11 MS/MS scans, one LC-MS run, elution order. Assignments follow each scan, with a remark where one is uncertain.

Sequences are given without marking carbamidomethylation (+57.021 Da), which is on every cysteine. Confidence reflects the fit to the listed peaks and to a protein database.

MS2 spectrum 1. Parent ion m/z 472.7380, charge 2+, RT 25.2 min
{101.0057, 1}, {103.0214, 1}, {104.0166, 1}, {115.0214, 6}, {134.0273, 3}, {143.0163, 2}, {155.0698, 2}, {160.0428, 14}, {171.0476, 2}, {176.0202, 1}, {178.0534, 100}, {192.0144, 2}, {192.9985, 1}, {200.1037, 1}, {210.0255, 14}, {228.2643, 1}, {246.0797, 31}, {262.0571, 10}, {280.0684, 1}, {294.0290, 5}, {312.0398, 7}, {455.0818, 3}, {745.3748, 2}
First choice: AQAQNWAR (prob. 60%)
Ion assignments:
200.1037 → b2
745.3748 → y6

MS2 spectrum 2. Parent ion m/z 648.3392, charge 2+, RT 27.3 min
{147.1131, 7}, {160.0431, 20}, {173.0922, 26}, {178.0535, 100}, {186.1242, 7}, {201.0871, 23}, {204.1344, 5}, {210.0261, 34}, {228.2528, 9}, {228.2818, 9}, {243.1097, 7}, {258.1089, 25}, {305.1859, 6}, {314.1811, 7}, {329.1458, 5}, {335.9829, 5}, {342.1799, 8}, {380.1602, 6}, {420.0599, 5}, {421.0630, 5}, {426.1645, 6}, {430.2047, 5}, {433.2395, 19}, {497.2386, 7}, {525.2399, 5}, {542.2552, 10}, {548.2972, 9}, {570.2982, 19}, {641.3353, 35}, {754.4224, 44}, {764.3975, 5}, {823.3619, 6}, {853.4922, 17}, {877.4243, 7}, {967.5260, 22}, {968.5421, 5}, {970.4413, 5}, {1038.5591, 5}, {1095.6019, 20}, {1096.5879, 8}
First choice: AEGANVIAHGATGK (prob. 99%)
Ion assignments:
147.1131 → y1
173.0922 → a2
186.1242 → y2-H2O
201.0871 → b2
204.1344 → y2
243.1097 → internal GAN
258.1089 → b3
305.1859 → y3
329.1458 → b4
342.1799 → internal GANV
426.1645 → b5-NH3
433.2395 → y5
525.2399 → b6-NH3
542.2552 → b6
548.2972 → y12++
570.2982 → y6
641.3353 → y7
754.4224 → y8
853.4922 → y9
967.5260 → y10
1038.5591 → y11
1095.6019 → y12

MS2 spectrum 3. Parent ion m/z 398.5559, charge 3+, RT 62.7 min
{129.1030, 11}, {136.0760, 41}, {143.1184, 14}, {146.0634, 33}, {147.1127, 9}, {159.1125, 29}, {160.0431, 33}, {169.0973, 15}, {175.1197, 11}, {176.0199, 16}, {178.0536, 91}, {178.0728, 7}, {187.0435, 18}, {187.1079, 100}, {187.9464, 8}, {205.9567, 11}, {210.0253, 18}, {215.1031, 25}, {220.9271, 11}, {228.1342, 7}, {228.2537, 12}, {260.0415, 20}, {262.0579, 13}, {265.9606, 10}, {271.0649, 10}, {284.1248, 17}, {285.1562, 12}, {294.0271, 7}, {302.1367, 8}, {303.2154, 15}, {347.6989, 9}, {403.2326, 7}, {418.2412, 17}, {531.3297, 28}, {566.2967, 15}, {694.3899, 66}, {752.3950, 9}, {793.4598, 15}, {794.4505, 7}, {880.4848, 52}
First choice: VDVSVYLDRK (prob. 99%)
Ion assignments:
129.1030 → y1-H2O
136.0760 → imm(Y)
147.1127 → y1
187.1079 → a2
215.1031 → b2
284.1248 → internal DVS-H2O
302.1367 → internal DVS
303.2154 → y2
347.6989 → y5++
418.2412 → y3
531.3297 → y4
694.3899 → y5
793.4598 → y6
880.4848 → y7

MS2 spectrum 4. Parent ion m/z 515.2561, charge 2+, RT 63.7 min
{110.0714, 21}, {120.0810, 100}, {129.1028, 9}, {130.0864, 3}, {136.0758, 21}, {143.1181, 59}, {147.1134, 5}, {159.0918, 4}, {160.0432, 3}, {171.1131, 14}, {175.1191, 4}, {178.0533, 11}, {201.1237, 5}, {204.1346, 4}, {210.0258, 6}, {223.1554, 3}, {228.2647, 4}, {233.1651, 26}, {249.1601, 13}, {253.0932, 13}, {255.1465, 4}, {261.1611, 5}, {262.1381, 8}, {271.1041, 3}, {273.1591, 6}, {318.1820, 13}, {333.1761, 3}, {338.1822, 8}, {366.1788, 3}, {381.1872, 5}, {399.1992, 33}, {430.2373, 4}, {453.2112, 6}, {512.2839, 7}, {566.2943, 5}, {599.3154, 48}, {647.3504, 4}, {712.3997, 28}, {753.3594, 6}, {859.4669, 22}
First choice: LYYAWEGK (prob. 90%)
Ion assignments:
129.1028 → y1-H2O
130.0864 → y1-NH3
136.0758 → imm(Y)
147.1134 → y1
159.0918 → imm(W)
204.1346 → y2
249.1601 → a2
333.1761 → y3
753.3594 → y6
Looks chimeric with: GLFISIHDK [z=2] - b2 171.1131, y2 262.1381, b3 318.1820, y3 399.1992, y4 512.2839, y5 599.3154, y6 712.3997, y7 859.4669

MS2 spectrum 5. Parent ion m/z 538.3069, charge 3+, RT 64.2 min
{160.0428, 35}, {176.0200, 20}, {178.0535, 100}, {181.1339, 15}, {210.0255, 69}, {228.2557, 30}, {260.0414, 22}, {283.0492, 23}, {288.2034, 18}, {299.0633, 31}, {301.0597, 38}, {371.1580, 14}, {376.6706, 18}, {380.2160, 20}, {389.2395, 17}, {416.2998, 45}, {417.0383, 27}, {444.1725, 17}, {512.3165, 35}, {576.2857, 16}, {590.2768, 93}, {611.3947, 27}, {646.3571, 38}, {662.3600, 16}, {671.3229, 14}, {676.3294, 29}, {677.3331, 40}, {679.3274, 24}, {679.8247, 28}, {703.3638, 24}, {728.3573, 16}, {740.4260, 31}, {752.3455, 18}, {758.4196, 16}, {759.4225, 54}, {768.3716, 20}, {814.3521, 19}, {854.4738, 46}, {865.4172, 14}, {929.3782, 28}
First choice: LRIEVENIDDIRK (prob. 99%)
Ion assignments:
380.2160 → y6++
416.2998 → y3
512.3165 → b4
611.3947 → b5
646.3571 → y5
740.4260 → b6
759.4225 → y6
854.4738 → b7

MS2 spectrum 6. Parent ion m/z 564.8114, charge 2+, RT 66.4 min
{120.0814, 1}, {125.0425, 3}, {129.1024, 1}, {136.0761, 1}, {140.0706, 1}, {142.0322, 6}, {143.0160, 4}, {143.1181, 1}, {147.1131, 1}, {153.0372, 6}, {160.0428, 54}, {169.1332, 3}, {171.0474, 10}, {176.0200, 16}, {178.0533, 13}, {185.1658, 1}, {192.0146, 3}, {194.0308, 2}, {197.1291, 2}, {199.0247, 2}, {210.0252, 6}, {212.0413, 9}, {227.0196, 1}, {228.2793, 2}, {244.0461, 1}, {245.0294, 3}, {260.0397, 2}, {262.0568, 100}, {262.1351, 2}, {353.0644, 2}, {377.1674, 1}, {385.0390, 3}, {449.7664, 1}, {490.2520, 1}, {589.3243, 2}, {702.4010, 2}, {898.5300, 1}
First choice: ETPVIVIDDK (prob. 90%)
Ion assignments:
129.1024 → y1-H2O
147.1131 → y1
262.1351 → y2
377.1674 → y3
449.7664 → y8++
490.2520 → y4
589.3243 → y5
702.4010 → y6
898.5300 → y8

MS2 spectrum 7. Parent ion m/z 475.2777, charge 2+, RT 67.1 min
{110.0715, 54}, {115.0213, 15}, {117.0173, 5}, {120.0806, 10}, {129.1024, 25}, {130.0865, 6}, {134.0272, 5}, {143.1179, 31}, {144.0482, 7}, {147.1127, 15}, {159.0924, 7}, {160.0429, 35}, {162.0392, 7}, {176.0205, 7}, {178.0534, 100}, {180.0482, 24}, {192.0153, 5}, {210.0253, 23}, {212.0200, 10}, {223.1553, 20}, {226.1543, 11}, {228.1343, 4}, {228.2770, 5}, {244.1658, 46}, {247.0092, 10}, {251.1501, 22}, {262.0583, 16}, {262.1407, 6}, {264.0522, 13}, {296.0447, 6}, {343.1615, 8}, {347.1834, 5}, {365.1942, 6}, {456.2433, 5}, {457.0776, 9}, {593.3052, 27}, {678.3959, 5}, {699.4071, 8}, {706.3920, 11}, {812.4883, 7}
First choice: HIQDVLPK (prob. 99%)
Ion assignments:
110.0715 → imm(H)
129.1024 → y1-H2O
130.0865 → y1-NH3
147.1127 → y1
223.1553 → a2
226.1543 → y2-H2O
244.1658 → y2
251.1501 → b2
343.1615 → internal QDV
456.2433 → internal IQDV
593.3052 → b5
678.3959 → a6
699.4071 → y6
706.3920 → b6
812.4883 → y7

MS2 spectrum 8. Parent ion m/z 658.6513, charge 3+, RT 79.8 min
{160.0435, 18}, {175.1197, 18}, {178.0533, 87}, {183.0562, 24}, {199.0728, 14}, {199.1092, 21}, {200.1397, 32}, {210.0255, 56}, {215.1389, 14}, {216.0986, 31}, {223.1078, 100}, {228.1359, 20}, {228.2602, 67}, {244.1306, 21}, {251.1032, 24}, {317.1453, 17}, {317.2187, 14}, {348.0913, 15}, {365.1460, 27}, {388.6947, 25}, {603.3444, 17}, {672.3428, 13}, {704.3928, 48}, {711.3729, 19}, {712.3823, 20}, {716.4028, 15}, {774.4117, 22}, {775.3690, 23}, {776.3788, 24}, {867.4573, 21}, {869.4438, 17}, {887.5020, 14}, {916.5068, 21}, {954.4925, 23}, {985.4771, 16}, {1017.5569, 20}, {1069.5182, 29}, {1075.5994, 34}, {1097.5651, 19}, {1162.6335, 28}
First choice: SYNIEANIDSYTNTAAVK (prob. 90%)
Ion assignments:
223.1078 → a2
244.1306 → internal TAA
251.1032 → b2
317.1453 → internal TNT
317.2187 → y3
365.1460 → b3
603.3444 → y6
704.3928 → y7
867.4573 → y8
954.4925 → y9
1069.5182 → y10

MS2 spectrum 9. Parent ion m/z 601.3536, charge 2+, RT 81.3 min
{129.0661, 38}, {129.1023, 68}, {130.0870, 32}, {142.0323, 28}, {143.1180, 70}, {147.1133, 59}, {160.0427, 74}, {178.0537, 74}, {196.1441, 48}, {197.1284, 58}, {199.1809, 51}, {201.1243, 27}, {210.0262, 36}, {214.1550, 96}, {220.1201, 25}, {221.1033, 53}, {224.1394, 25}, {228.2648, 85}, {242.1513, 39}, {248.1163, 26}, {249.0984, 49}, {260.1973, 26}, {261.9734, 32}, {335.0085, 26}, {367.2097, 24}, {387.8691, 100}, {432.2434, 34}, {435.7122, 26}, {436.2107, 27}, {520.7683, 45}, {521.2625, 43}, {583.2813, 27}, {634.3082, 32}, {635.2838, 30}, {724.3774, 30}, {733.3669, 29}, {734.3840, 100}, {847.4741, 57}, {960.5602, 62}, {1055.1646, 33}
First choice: QILICNSLIK (prob. 99%)
Ion assignments:
129.1023 → y1-H2O
130.0870 → y1-NH3
147.1133 → y1
214.1550 → a2
224.1394 → b2-H2O
242.1513 → b2
260.1973 → y2
724.3774 → b6-H2O
734.3840 → y6
847.4741 → y7
960.5602 → y8

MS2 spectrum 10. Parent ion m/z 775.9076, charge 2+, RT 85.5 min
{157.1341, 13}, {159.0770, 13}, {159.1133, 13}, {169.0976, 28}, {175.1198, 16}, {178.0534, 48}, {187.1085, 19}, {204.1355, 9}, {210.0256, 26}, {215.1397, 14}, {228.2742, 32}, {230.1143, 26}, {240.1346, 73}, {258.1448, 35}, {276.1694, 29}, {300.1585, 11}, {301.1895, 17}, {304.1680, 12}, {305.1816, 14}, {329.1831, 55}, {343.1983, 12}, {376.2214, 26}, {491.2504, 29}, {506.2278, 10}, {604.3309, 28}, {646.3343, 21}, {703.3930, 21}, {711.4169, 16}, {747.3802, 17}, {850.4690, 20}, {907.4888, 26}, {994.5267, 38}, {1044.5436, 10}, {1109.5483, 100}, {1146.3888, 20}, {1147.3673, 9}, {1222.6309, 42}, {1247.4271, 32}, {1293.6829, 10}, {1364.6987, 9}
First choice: VSAAIDSGFVLDATGK (prob. 99%)
Ion assignments:
159.0770 → internal SA
159.1133 → a2
169.0976 → b2-H2O
187.1085 → b2
204.1355 → y2
230.1143 → internal SAA
240.1346 → b3-H2O
258.1448 → b3
300.1585 → internal AID
301.1895 → a4
304.1680 → internal GFV
305.1816 → y3
329.1831 → b4
343.1983 → internal SAAI
376.2214 → y4
491.2504 → y5
604.3309 → y6
703.3930 → y7
850.4690 → y8
907.4888 → y9
994.5267 → y10
1109.5483 → y11
1222.6309 → y12
1293.6829 → y13
1364.6987 → y14

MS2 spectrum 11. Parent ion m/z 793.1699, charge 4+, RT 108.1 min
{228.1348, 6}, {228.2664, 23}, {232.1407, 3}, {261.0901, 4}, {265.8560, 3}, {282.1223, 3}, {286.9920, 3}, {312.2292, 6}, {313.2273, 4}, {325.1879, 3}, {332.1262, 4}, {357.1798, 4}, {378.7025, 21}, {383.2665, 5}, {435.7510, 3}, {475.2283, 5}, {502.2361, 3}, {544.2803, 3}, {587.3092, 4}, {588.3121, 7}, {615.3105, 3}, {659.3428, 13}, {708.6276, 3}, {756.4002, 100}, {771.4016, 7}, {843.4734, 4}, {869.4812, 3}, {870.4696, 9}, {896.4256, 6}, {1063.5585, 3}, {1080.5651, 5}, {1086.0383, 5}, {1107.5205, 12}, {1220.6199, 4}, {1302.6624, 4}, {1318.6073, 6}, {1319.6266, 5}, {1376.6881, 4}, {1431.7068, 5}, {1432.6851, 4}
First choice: VLVAMEAGVIPANLHFDTPNPNIPALNEGR (prob. 90%)
Ion assignments:
228.1348 → internal NL
232.1407 → y2
261.0901 → internal ME
312.2292 → b3
325.1879 → internal PNI
332.1262 → internal AME
378.7025 → y7++
383.2665 → b4
475.2283 → y4
588.3121 → y5
659.3428 → y6
756.4002 → y7
771.4016 → b8
869.4812 → y8
870.4696 → b9
896.4256 → y16++
1063.5585 → y10-NH3
1080.5651 → y10

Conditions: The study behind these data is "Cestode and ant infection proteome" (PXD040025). The biological material was derived from Temnothorax nylanderi. Proteins were cut into peptides with trypsin. For these measurements the instrument was Q Exactive HF and fragmentation was done by HCD.